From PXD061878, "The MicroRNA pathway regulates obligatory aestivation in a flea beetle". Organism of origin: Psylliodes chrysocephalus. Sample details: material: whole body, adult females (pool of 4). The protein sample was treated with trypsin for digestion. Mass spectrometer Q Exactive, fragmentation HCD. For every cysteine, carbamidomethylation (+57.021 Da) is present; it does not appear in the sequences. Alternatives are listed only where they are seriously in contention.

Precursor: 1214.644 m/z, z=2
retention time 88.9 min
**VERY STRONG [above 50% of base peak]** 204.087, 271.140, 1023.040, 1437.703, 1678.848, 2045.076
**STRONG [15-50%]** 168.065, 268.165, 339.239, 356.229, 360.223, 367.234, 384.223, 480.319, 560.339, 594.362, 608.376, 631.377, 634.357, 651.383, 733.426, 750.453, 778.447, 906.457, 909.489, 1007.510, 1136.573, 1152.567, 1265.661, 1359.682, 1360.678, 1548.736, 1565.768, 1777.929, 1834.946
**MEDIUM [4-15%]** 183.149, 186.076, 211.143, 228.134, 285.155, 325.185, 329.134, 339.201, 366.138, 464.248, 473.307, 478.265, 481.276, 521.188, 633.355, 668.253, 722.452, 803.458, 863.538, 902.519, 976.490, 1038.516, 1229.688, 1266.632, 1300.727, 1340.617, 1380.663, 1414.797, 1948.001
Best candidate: VGNLPLGVIQGDINEMFASLNVK [confident]
Chemical formula: C108H178N28O33S
Bond coverage: 18 of 22
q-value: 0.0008
Peptide ends: one end was not made by the enzyme
Fragment assignments: 360.223 [y3], 473.307 [y4], 560.339 [y5], 631.377 [y6], 778.447 [y7], 909.489 [y8], 1038.516 [y9], 1152.567 [y10], 1265.661 [y11], 1380.663 [y12], 1437.703 [y13], 1565.768 [y14], 1678.848 [y15], 1777.929 [y16], 1834.946 [y17], 1948.001 [y18], 2045.076 [y19], 1023.040 [y19 2+], 271.140 [b3], 384.223 [b4], 481.276 [b5], 594.362 [b6], 651.383 [b7], 750.453 [b8], 863.538 [b9], 1548.736 [y14-NH3], 464.248 [b5-NH3], 634.357 [b7-NH3], 733.426 [b8-NH3], 356.229 [a4], 722.452 [a8], 183.149 [LP-CO internal], 211.143 [LP internal], 228.134 [NL internal], 268.165 [PLG internal], 285.155 [GNL internal], 325.185 [NLP internal], 367.234 [PLGV internal], 480.319 [PLGVI internal], 608.376 [PLGVIQ internal]